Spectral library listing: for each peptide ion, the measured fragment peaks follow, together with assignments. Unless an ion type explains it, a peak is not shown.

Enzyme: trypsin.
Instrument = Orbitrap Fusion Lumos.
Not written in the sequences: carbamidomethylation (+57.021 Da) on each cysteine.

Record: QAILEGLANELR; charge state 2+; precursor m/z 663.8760
172.1082; 18 a2+
175.1192; 16 y1+
182.0927; 26 b2-H2O+
185.1286; 8 internal AI
200.1034; 38 b2+
215.1394; 8 internal LE-CO
243.1346; 9 internal LE
288.2043; 13 y2+
295.1770; 15 b3-H2O+
296.1616; 18 b3-NH3+
300.1571; 8 internal LEG
313.1879; 45 b3+
531.2867; 9 y4+
602.3274; 26 y5+
654.8688; 35 precursor-H2O++
715.4097; 12 y6+
772.4329; 100 y7+
901.4754; 92 y8+
1014.5590; 98 y9+
1127.6410; 53 y10+
1198.6764; 9 y11+
How sure: secure, 99%

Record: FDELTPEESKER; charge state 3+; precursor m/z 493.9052
175.1190; 29 y1+
235.1076; 26 a2+
263.1036; 24 b2+
437.7180; 70 y7++
488.2434; 27 y8++
648.3315; 23 y5+
777.3766; 19 y6+
874.4278; 100 y7+
975.4783; 16 y8+
How sure: secure, 99%